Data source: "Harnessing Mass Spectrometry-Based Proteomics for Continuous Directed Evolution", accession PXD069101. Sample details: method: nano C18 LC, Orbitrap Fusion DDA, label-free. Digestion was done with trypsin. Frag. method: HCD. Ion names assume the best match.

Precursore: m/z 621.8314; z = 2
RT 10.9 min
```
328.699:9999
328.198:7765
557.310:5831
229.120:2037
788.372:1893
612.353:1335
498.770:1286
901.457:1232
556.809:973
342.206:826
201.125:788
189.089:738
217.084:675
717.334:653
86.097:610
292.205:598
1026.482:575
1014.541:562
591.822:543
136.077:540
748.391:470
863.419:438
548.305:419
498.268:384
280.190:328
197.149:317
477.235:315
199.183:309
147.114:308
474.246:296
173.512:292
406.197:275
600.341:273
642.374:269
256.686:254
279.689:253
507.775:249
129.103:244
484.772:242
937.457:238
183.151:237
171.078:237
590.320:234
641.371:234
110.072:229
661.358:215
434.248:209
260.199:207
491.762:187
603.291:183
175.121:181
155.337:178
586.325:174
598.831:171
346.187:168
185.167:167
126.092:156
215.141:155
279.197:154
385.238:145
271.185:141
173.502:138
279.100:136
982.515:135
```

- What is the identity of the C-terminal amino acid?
  The residue is arginine (R).

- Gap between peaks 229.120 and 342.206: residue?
  The observed gap, 113.086, agrees with the residue mass of leucine or isoleucine (L/I), 113.084.

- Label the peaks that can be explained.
  229.120 b2; 788.372 y7; 498.770 y9-H2O++; 901.457 y8; 342.206 b3; 201.125 a2; 717.334 y6; 86.097 immonium L/I; 1014.541 y9; 474.246 y4; 507.775 y9++; 603.291 y5; 175.121 y1; 346.187 y3

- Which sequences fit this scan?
  VEIIANEQGNR
Estimated confidence: near certain

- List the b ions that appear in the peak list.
  b2 and b3.

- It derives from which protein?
  Ribosome-associated molecular chaperone SSB2 (SSB2, P40150), residues 28 to 38; it is shared, with other genes numbering 1.